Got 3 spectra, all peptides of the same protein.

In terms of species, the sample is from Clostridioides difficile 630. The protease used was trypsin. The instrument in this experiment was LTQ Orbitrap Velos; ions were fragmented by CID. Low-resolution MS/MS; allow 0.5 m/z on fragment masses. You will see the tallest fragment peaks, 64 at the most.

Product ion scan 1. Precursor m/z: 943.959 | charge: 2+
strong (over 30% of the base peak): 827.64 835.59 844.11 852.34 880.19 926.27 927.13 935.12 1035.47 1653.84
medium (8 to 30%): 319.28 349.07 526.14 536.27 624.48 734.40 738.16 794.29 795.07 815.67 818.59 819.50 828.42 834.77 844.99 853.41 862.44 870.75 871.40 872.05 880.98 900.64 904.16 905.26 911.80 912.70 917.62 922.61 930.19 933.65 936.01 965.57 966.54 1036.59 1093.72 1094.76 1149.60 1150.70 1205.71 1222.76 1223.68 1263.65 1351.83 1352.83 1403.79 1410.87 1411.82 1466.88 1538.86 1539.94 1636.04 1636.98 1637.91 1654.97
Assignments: 349.07: y3, 536.27: b5, 624.48: y5, 794.29: b7, 815.67: y13++, 827.64: b14++, 844.11: y14++, 852.34: y7, 900.64: y15++, 922.61: b8, 935.12: parent-H2O++, 965.57: y8, 966.54: y8 M+1, 1035.47: b9, 1036.59: b9 M+1, 1093.72: y9, 1149.60: b10, 1150.70: b10 M+1, 1205.71: y10-NH3, 1222.76: y10, 1223.68: y10 M+1, 1263.65: b11, 1351.83: y11, 1352.83: y11 M+1, 1410.87: b12, 1411.82: b12 M+1, 1466.88: y12, 1538.86: b13, 1539.94: b13 M+1, 1653.84: b14, 1654.97: b14 M+1
Proposed peptide: SLGYDEEKINNFKDSK, 99%

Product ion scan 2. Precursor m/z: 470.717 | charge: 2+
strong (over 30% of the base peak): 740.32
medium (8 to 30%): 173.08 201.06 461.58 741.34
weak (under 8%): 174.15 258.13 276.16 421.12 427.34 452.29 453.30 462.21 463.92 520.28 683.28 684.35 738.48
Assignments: 173.08: a2, 201.06: b2, 276.16: y2, 421.12: b4, 461.58: parent-H2O++, 520.28: y4, 683.28: y5, 684.35: y5 M+1, 740.32: y6, 741.34: y6 M+1
Proposed peptide: SLGYDEEK, 99%

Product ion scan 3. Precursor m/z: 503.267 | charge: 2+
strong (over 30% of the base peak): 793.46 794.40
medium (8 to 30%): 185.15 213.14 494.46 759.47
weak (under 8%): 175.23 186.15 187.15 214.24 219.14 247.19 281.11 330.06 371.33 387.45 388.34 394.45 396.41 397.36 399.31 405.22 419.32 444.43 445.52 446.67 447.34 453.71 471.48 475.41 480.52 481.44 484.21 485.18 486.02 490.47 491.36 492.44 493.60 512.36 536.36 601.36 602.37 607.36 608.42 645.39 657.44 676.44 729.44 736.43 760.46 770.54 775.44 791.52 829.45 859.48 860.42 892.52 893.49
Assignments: 185.15: a2, 213.14: b2, 399.31: b4, 494.46: parent-H2O++, 607.36: y5, 608.42: y5 M+1, 793.46: y7, 794.40: y7 M+1, 859.48: b8, 860.42: b8 M+1, 892.52: y8, 893.49: y8 M+1
Proposed peptide: IVGEAM[Oxidation]LEK, 99%

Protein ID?
(R)-2-hydroxy-4-methylpentanoate CoA-transferase (hadA, Q5U921).

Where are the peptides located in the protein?
IVGEAMLEK (291-299), SLGYDEEK (380-387), SLGYDEEKINNFKDSK (380-395).

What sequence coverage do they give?
Of 399 residues, they cover 25 (6%).